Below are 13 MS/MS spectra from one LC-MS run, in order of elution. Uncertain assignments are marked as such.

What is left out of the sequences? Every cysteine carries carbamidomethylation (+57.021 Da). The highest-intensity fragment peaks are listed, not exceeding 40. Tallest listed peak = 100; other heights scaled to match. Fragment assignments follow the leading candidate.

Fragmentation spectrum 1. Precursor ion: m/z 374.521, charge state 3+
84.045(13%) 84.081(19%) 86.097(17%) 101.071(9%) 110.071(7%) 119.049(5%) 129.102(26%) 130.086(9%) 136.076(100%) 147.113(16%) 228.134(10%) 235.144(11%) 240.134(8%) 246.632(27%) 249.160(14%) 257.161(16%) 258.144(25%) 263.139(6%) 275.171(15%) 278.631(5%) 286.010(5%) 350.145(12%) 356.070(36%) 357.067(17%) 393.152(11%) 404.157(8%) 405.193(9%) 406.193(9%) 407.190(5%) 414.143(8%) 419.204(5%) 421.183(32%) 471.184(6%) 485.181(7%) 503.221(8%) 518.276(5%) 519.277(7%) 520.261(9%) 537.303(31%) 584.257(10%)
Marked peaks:
m/z 84.05: imm(E-18)
m/z 84.08: imm(K-17)
m/z 101.07: imm(Q)
m/z 110.07: imm(H)
m/z 129.10: y1-18
m/z 130.09: y1-17
m/z 136.08: imm(Y)
m/z 147.11: y1
m/z 257.16: y2-18
m/z 258.14: y2-17
m/z 275.17: y2
m/z 350.15: b3-64
m/z 414.14: b3
m/z 421.18: b4-64
m/z 485.18: b4
m/z 537.30: y4
Top candidate: M(ox)EHAVYVQK as its M+1 isotope (0.90); or MEH(ox)AVYVQK as its M+1 isotope (0.05)
Same sequence; the site is what is uncertain.
Molecular formula: C49H77N13O15S | Backbone bonds with an ion: 5 of 8

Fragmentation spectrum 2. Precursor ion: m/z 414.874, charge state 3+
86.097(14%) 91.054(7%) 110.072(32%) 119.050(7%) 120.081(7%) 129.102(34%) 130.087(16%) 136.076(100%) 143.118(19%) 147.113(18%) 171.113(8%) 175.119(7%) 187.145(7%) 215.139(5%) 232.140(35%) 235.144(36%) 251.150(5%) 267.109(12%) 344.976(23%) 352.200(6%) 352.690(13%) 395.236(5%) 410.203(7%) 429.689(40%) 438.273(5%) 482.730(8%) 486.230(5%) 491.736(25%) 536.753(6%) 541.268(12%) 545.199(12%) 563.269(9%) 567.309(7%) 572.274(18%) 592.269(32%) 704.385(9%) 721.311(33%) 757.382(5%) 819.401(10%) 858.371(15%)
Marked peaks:
m/z 86.10: imm(L/I)
m/z 110.07: imm(H)
m/z 143.12: a2
m/z 171.11: b2
m/z 175.12: y1
m/z 187.15: TL-28 internal
m/z 215.14: TL internal
m/z 232.14: y2
m/z 251.15: LH internal
m/z 267.11: HE internal
m/z 352.20: TLH internal
m/z 429.69: y8^2+
m/z 486.23: y9^2+
m/z 536.75: y10^2+
m/z 563.27: y11-18^2+
m/z 572.27: y11^2+
m/z 592.27: y6
m/z 721.31: y7
m/z 858.37: y8
Top candidate: VATLHEGSTDGR (0.99)
Molecular formula: C50H83N17O20 | Backbone bonds with an ion: 8 of 11

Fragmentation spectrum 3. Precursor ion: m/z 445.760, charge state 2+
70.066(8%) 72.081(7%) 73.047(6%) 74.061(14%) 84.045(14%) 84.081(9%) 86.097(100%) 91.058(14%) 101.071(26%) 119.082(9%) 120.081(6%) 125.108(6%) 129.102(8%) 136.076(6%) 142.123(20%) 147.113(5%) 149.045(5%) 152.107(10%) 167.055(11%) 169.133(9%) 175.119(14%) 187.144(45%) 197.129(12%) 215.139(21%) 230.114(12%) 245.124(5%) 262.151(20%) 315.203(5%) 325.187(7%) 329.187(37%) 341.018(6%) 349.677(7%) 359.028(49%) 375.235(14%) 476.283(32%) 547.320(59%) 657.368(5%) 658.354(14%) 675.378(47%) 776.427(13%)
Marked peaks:
m/z 74.06: imm(T)
m/z 84.05: imm(Q-17)
m/z 86.10: imm(L/I)
m/z 101.07: imm(Q)
m/z 175.12: y1
m/z 187.14: a2
m/z 197.13: b2-18
m/z 215.14: b2
m/z 230.11: TQ internal
m/z 245.12: y2-17
m/z 262.15: y2
m/z 315.20: a3
m/z 325.19: b3-18
m/z 329.19: y6-18^2+
m/z 375.24: y3
m/z 476.28: y4
m/z 547.32: y5
m/z 657.37: y6-18
m/z 658.35: y6-17
m/z 675.38: y6
m/z 776.43: y7
Top candidate: LTQATLSR as its M+1 isotope (0.99)
Molecular formula: C37H68N12O13 | Backbone bonds with an ion: 7 of 7

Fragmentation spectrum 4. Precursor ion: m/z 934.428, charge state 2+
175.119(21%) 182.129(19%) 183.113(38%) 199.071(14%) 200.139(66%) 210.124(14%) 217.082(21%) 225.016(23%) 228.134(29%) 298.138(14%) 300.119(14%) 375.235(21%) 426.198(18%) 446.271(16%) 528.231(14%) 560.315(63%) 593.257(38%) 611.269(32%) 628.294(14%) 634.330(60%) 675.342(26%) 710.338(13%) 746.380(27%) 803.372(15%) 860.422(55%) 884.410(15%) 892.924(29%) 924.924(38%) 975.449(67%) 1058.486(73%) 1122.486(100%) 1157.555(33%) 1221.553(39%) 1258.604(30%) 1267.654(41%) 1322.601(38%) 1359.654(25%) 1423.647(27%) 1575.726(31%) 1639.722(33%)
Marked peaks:
m/z 175.12: y1
m/z 199.07: SE-18 internal
m/z 200.14: a2
m/z 210.12: b2-18
m/z 217.08: SE internal
m/z 228.13: b2
m/z 298.14: b3-17
m/z 375.24: y3
m/z 426.20: b4-18
m/z 446.27: y4
m/z 528.23: b5-17
m/z 560.32: y5
m/z 628.29: b6-18
m/z 675.34: y6
m/z 746.38: y7
m/z 860.42: y8
m/z 924.92: precursor-18^2+
m/z 975.45: y9
m/z 1058.49: y10-64
m/z 1122.49: y10
m/z 1157.56: y11-64
m/z 1221.55: y11
m/z 1258.60: y12-64
m/z 1322.60: y12
m/z 1359.65: y13-64
m/z 1423.65: y13
m/z 1575.73: y15-64
m/z 1639.72: y15
Top candidate: QVSETTVM(ox)DNADNATVR as its M+1 isotope (0.99)
Molecular formula: C73H123N23O32S | Backbone bonds with an ion: 13 of 16

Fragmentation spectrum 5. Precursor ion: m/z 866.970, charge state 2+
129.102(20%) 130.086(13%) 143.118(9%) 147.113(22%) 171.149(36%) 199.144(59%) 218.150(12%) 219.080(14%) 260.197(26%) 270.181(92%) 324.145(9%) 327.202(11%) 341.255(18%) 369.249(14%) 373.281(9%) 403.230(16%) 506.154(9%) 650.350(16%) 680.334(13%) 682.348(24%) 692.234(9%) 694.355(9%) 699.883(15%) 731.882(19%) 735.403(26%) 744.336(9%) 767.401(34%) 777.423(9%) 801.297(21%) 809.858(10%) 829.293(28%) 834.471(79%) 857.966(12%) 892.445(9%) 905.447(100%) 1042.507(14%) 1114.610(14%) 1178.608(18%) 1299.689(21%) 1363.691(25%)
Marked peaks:
m/z 129.10: y1-18
m/z 130.09: y1-17
m/z 147.11: y1
m/z 171.15: a2
m/z 199.14: b2
m/z 260.20: y2
m/z 270.18: b3
m/z 327.20: VAVG internal
m/z 341.26: a4
m/z 369.25: b4
m/z 373.28: y3
m/z 650.35: y12-64^2+
m/z 680.33: b13^2+
m/z 682.35: y12^2+
m/z 699.88: y13-64^2+
m/z 731.88: y13^2+
m/z 735.40: y14-64^2+
m/z 767.40: y14^2+
m/z 777.42: y6
m/z 834.47: precursor-64^2+
m/z 892.45: y7
m/z 1114.61: y10-64
m/z 1178.61: y10
m/z 1299.69: y12-64
m/z 1363.69: y12
Top candidate: VVAVGQGTKDEQM(ox)ILK as its M+1 isotope (0.99)
Molecular formula: C74H130N20O25S | Backbone bonds with an ion: 9 of 15

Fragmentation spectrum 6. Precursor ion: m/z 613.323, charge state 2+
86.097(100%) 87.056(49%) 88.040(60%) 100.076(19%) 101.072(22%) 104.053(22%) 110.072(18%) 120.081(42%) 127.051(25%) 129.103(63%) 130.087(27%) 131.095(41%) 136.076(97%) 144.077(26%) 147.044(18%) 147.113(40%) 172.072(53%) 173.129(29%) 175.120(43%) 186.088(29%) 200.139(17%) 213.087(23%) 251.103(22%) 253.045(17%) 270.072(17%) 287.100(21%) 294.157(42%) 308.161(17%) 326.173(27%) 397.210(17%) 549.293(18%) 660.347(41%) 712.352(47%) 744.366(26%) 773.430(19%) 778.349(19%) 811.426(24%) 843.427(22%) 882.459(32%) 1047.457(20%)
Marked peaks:
m/z 86.10: imm(L/I)
m/z 110.07: imm(H)
m/z 173.13: a2
m/z 175.12: y1
m/z 660.35: y5
m/z 773.43: y6
Top candidate: TVN(deam)HIAVWER (0.35); or TVNHIAVWER as its M+1 isotope (0.10)
Deamidation and a 13C precursor both add about 1 Da.

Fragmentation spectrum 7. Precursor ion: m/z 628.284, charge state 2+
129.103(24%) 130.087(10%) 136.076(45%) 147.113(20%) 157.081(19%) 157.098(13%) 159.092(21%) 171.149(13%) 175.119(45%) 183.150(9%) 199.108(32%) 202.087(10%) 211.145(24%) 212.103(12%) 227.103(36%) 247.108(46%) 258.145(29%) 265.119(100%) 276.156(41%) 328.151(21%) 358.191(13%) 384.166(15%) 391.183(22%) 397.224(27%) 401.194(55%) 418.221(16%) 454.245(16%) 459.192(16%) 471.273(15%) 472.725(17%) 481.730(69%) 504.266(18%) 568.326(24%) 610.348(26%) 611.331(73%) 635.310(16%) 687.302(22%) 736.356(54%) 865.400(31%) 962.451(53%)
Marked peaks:
m/z 129.10: y1-18
m/z 130.09: y1-17
m/z 136.08: imm(Y)
m/z 147.11: y1
m/z 199.11: PE-28 internal
m/z 227.10: PE internal
m/z 258.15: y2-18
m/z 265.12: a2
m/z 276.16: y2
m/z 328.15: PET internal
m/z 391.18: y3
m/z 459.19: PETM internal
m/z 472.73: y8-18^2+
m/z 481.73: y8^2+
m/z 504.27: y4
m/z 635.31: y5
m/z 687.30: PETMID internal
m/z 736.36: y6
m/z 865.40: y7
m/z 962.45: y8
Top candidate: EYPETMIDEK as its M+1 isotope (0.99)
Molecular formula: C54H83N11O21S | Backbone bonds with an ion: 8 of 9

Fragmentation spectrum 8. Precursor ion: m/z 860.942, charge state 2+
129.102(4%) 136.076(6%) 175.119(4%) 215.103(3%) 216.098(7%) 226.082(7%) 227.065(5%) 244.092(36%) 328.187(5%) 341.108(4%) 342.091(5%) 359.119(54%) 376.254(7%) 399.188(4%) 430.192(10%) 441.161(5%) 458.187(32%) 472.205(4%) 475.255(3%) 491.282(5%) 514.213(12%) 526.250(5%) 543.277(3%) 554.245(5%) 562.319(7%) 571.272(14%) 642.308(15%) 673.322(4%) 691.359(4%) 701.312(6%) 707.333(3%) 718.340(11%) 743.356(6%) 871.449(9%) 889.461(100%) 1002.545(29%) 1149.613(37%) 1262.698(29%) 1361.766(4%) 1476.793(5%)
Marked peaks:
m/z 129.10: y1-18
m/z 215.10: DV internal
m/z 216.10: a2
m/z 226.08: b2-18
m/z 227.07: b2-17
m/z 244.09: b2
m/z 328.19: DVL internal
m/z 341.11: b3-18
m/z 342.09: b3-17
m/z 359.12: b3
m/z 376.25: y3
m/z 399.19: PTEA internal
m/z 430.19: a4
m/z 441.16: b4-17
m/z 458.19: b4
m/z 475.26: DVLF internal
m/z 491.28: y4
m/z 514.21: PTEAD internal
m/z 543.28: a5
m/z 554.25: b5-17
m/z 562.32: y5
m/z 571.27: b5
m/z 642.31: PTEADK internal
m/z 691.36: y6
m/z 701.31: b6-17
m/z 718.34: b6
m/z 871.45: y8-18
m/z 889.46: y8
m/z 1002.55: y9
m/z 1149.61: y10
m/z 1262.70: y11
m/z 1361.77: y12
m/z 1476.79: y13
Top candidate: NEDVLFIPTEADKTK as its M+1 isotope (0.50); or NEDVIFIPTEADKTK as its M+1 isotope (0.50)
Mass alone cannot separate the I and L versions.

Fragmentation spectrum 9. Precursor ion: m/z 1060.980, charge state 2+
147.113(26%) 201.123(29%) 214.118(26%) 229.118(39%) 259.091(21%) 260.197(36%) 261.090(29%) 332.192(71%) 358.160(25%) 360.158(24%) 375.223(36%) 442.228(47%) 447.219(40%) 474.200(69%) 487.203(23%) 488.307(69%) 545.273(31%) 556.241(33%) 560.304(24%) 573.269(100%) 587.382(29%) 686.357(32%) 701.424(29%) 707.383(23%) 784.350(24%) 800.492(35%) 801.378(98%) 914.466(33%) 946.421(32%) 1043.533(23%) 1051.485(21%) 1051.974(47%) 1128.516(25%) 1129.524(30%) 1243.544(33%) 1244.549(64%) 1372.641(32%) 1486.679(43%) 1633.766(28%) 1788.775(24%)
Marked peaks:
m/z 147.11: y1
m/z 201.12: a2
m/z 229.12: b2
m/z 332.19: y3
m/z 358.16: b3
m/z 447.22: y4
m/z 487.20: b4
m/z 560.30: y5
m/z 946.42: y15^2+
m/z 1128.52: y9
m/z 1129.52: y9 iso1
m/z 1243.54: y10
m/z 1244.55: y10 iso1
m/z 1486.68: y12
Top candidate: VEEEFN(deam)KDYEEFLDGQK as its M+1 isotope (0.65); or VEEEFNKDYEEFLDGQK as its M+2 isotope (0.25)
Deamidation and a 13C precursor both add about 1 Da.

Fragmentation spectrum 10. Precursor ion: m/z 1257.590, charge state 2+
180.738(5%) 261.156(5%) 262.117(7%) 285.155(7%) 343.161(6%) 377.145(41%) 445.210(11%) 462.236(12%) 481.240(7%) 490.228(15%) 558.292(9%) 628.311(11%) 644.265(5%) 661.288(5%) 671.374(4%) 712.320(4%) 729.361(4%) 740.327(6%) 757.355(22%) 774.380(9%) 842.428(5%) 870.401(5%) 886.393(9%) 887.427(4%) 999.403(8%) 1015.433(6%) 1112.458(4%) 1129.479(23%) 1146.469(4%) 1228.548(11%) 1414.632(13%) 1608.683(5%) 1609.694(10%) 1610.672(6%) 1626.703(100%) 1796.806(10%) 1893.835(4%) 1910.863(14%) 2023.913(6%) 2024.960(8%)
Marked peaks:
m/z 261.16: y2
m/z 262.12: b2
m/z 285.16: ING internal
m/z 343.16: NDI internal
m/z 377.15: b3
m/z 462.24: a4
m/z 481.24: y4
m/z 490.23: b4
m/z 628.31: y5
m/z 740.33: y6-17
m/z 757.36: y6
m/z 774.38: b7
m/z 870.40: y14^2+
m/z 886.39: y7
m/z 1015.43: y8
m/z 1112.46: y9-17
m/z 1129.48: y9
m/z 1228.55: y10
m/z 1414.63: y11
m/z 1608.68: y13-18
m/z 1609.69: y13-17
m/z 1626.70: y13
m/z 1796.81: y15
m/z 1893.84: y16-17
m/z 1910.86: y16
m/z 2023.91: y17
Top candidate: FNDIINGLPDWVNEEEFGYNK as its M+1 isotope (0.99)
Molecular formula: C115H161N27O37 | Backbone bonds with an ion: 16 of 20

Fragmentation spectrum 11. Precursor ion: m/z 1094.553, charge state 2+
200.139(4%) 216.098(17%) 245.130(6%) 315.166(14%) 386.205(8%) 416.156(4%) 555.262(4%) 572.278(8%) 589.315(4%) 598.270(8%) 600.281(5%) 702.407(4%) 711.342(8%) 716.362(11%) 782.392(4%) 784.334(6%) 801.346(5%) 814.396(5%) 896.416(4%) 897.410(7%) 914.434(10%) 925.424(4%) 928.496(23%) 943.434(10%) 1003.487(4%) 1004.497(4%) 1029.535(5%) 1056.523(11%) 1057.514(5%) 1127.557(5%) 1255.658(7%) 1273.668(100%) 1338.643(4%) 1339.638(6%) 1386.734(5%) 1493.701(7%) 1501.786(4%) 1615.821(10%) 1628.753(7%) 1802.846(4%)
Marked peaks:
m/z 200.14: y2-18
m/z 216.10: b2
m/z 245.13: PF internal
m/z 315.17: b3
m/z 386.21: b4
m/z 416.16: WDN internal
m/z 555.26: b5-17
m/z 572.28: b5
m/z 589.32: y5
m/z 598.27: PELEE internal
m/z 702.41: y6
m/z 784.33: b7-17
m/z 801.35: b7
m/z 896.42: b8-18
m/z 897.41: b8-17
m/z 914.43: b8
m/z 928.50: y8
m/z 1029.54: y9
m/z 1255.66: y11-18
m/z 1273.67: y11
m/z 1338.64: b12-18
m/z 1339.64: b12-17
m/z 1386.73: y12
m/z 1615.82: y14
Top candidate: TNVAWDNIPFTPELEEIAK as its M+1 isotope (0.99)
Molecular formula: C100H151N23O32 | Backbone bonds with an ion: 10 of 18

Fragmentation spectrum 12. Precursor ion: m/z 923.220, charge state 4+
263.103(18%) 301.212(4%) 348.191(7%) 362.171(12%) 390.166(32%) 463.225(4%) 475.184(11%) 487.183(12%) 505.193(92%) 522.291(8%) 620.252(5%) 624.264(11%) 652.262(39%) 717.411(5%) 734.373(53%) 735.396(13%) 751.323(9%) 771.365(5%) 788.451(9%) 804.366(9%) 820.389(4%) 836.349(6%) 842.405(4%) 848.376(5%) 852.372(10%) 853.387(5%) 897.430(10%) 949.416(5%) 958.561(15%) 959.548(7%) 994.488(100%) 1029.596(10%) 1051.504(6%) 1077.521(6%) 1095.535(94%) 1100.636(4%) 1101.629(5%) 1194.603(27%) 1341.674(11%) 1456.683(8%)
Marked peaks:
m/z 362.17: a3
m/z 390.17: b3
m/z 487.18: b4-18
m/z 505.19: b4
m/z 717.41: y6
m/z 788.45: y7
m/z 958.56: y9
m/z 1029.60: y10
m/z 1100.64: y11
Top candidate: EIM(ox)DMLAPEGPVYQAGTLSGNPVAMAAGIATLDQLK as its M+1 isotope (0.30); or EIMDMLAPEGPVYQAGTLSGNPVAM(ox)AAGIATLDQLK as its M+1 isotope (0.20)
Same sequence; the site is what is uncertain.

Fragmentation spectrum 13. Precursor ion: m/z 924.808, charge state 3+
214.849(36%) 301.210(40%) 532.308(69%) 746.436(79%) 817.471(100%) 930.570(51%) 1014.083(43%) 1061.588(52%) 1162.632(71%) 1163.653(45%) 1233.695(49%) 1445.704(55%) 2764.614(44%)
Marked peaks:
m/z 532.31: y5
m/z 746.44: y7
m/z 817.47: y8
m/z 930.57: y9
m/z 1061.59: y10
m/z 1162.63: y11
m/z 1233.70: y12
Top candidate: ASIAEM(ox)ATMGTSVASIATMIATIANLSK as its M+2 isotope (0.45); or ASIAEMATM(ox)GTSVASIATMIATIANLSK as its M+2 isotope (0.45)
Same sequence; the site is what is uncertain.

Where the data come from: Species of origin: Segatella baroniae B14. The proteins were cleaved with trypsin. Spectra were acquired by HCD fragmentation; the instrument was Q Exactive HF.